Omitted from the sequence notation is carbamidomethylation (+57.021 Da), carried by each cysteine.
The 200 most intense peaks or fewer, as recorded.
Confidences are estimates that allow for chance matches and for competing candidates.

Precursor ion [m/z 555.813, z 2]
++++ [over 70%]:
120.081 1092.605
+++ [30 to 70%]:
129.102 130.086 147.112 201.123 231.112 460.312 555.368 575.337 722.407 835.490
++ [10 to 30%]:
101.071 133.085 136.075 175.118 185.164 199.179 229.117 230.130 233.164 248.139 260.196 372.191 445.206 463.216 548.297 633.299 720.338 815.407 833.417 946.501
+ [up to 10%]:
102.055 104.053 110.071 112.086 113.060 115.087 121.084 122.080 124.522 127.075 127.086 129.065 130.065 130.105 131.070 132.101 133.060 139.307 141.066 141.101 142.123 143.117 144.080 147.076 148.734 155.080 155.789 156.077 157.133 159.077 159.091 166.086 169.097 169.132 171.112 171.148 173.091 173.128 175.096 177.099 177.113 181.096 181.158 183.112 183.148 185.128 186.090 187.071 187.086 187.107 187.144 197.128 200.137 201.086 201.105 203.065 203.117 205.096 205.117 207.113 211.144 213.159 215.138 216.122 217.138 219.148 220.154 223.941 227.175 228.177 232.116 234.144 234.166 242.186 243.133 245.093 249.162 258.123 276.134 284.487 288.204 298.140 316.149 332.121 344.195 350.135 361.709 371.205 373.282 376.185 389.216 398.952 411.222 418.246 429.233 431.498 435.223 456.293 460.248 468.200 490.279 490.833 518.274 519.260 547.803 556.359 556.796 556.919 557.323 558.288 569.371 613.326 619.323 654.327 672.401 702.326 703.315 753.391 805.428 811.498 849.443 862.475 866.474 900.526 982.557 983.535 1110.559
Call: QFLFDSILK [0.99]
Modifications: none; Formula: C54H83N11O14; Theoretical neutral mass: 1109.6121 Da; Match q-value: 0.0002; Source protein: Transcription elongation factor, mitochondrial (TEFM, Q96QE5); Measured neutral mass: 1109.611 Da; Order not shown by the fragments: none
Labelled peaks: imm. F (120.081), y5+ (575.337), y1+ (147.112), y7+ (835.490), y6+ (722.407), y1-H2O+ (129.102), y4+ (460.312), internal SI (201.123), y1-NH3+ (130.086), b5-H2O+ (633.299), a2+ (248.139), y2+ (260.196), b3-NH3+ (372.191), a1+ (101.071), b8-H2O+ (946.501), b7-H2O+ (833.417), internal IL-CO (199.179), internal LFDS (463.216), b6-H2O+ (720.338), imm. F 13C (121.084), b2-H2O+ (258.123), y8+ (982.557), internal IL (227.175), internal LFD (376.185), internal SI-CO (173.128), b3+ (389.216), internal FDS (350.135), b4-NH3+ (519.260), internal DSIL (429.233), y2-H2O+ (242.186), b3-H2O+ (371.205), b4-H2O+ (518.274), y7++ (418.246), y3+ (373.282), b2+ (276.134), internal SI-H2O (183.112), internal DSI (316.149), internal IL 13C (228.177), internal FDS-H2O (332.121), y6++ (361.709), internal DS (203.065), internal DSI-H2O (298.140), y1-H2O+ 13C (130.105)

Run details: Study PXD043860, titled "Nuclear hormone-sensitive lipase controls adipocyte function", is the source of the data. The sample was sourced from Homo sapiens. Digestion enzyme: trypsin. The instrument was Q Exactive. Processing: isotope clusters collapsed and converted to charge 1; other peaks left as measured.